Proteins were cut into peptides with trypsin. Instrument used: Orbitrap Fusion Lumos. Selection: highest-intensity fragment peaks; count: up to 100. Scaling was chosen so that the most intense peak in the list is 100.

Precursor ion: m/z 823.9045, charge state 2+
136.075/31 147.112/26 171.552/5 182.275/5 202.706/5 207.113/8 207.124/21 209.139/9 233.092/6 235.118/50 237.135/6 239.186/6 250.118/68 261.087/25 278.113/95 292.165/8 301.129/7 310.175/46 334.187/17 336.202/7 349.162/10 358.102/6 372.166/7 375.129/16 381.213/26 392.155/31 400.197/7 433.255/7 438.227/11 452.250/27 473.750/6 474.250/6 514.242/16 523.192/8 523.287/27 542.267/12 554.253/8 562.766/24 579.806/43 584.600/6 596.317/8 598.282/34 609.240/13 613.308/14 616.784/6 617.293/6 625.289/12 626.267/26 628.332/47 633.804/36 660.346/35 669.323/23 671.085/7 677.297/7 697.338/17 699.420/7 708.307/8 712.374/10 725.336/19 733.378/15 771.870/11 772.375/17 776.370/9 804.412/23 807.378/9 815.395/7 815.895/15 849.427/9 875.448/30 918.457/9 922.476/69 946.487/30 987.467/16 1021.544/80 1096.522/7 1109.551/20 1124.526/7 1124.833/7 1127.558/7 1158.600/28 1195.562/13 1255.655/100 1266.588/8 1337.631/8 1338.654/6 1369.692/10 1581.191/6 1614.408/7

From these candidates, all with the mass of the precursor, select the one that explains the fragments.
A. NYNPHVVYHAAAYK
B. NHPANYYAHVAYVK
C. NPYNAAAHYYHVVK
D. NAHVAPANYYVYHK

A (NYNPHVVYHAAAYK). How many b and y ions match? 26 for A, 2 for B, 3 for C and 2 for D.

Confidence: very strong
Peaks accounted for: 1255.655: y11 | 278.113: b2 | 1021.544: y9 | 922.476: y8 | 250.118: a2 | 235.118: internal PH | 628.332: y11++ | 310.175: y2 | 579.806: y10++ | 633.804: b11++ | 660.346: y6 | 598.282: b10++ | 136.075: immonium Y | 392.155: b3 | 1158.600: y10 | 523.287: y5 | 452.250: y4 | 147.112: y1 | 626.267: b5 | 381.213: y3 | 261.087: b2-NH3 | 562.766: b9++ | 669.323: b12++ | 207.124: internal PH-CO | 725.336: b6 | 697.338: a6 | 334.187: internal PHV | 987.467: b8 | 375.129: b3-NH3 | 733.378: internal PHVVYH | 815.895: precursor-NH3++ M+1 | 1195.562: b10 | 609.240: b5-NH3 | 625.289: b11-NH3++ | 349.162: internal NPH | 1369.692: y12 | 807.378: b7-NH3 | 209.139: internal HV-CO | 596.317: internal PHVVY | 292.165: y2-H2O | 554.253: b9-NH3++ | 1337.631: b12 | 1266.588: b11 | 708.307: b6-NH3 | 815.395: precursor-NH3++ | 336.202: internal HVV | 301.129: internal YH | 1124.526: b9 | 433.255: internal PHVV | 372.166: internal YHA | 400.197: internal VYH | 237.135: internal HV